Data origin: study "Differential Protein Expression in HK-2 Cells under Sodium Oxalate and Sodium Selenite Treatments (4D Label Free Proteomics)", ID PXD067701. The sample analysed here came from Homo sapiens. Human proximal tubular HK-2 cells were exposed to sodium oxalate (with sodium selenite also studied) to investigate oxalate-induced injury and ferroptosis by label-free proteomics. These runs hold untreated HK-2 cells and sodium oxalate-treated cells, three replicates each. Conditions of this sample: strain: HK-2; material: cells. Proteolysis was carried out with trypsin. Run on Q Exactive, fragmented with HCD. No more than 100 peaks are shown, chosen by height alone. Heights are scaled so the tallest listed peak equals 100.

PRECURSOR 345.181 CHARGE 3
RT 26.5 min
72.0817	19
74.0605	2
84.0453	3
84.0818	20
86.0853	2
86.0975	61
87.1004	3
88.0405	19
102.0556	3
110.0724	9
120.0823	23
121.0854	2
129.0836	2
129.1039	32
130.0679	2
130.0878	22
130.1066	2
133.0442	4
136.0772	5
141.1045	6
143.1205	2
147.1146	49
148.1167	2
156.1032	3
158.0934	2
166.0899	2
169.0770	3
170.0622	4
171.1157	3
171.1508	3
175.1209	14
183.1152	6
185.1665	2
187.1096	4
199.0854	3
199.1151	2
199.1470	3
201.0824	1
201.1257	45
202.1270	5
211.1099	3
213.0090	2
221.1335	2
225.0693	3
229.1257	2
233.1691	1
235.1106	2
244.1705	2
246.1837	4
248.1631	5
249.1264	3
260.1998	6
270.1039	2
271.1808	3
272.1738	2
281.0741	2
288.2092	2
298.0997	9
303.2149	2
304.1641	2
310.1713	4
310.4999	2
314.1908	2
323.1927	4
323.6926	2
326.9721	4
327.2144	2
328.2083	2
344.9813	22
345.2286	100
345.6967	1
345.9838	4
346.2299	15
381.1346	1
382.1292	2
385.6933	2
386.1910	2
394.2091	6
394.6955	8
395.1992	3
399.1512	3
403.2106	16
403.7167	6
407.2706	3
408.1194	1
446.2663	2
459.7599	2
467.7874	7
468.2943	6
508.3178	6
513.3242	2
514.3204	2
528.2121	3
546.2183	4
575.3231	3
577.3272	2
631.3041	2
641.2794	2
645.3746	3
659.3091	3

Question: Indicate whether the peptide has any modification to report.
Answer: Yes, the peptide carries carbamidomethylation on C3.

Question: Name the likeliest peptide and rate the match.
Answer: DLC[Carbamidomethyl]HTFIK
Assignment confidence: 99%

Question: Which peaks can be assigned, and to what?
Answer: 86.0975 -> imm L/I, 147.1146 -> y1, 201.1257 -> a2, 129.1039 -> y1-H2O, 120.0823 -> imm F, 130.0878 -> y1-NH3, 84.0818 -> imm K-NH3, 88.0405 -> a1, 403.2106 -> y6^2+, 110.0724 -> imm H, 298.0997 -> internal C[Carbamidomethyl]H, 394.6955 -> y6-NH3^2+, 508.3178 -> y4, 260.1998 -> y2, 394.2091 -> y6-H2O^2+, 202.1270 -> a2 iso1, 323.1927 -> y5^2+, 133.0442 -> imm C(cam), 546.2183 -> internal C[Carbamidomethyl]HTF, 395.1992 -> y6-NH3^2+ iso1, 87.1004 -> imm L/I iso1, 399.1512 -> internal C[Carbamidomethyl]HT, 407.2706 -> y3, 645.3746 -> y5, 249.1264 -> internal TF, 211.1099 -> b2-H2O, 270.1039 -> internal C[Carbamidomethyl]H-CO, 148.1167 -> y1 iso1, 121.0854 -> imm F iso1, 314.1908 -> y5-H2O^2+, 74.0605 -> y1^2+, 323.6926 -> y5^2+ iso1, 130.1066 -> y1-H2O iso1

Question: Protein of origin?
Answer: Translation initiation factor eIF2B subunit alpha (EIF2B1, Q14232), residues 113 to 120.

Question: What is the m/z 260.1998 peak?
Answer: The peak at m/z 260.1998 belongs to y2, i.e. the last 2 residues (IK), charge 1+.

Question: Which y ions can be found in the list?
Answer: y1, y2, y3, y4, y5 and y6.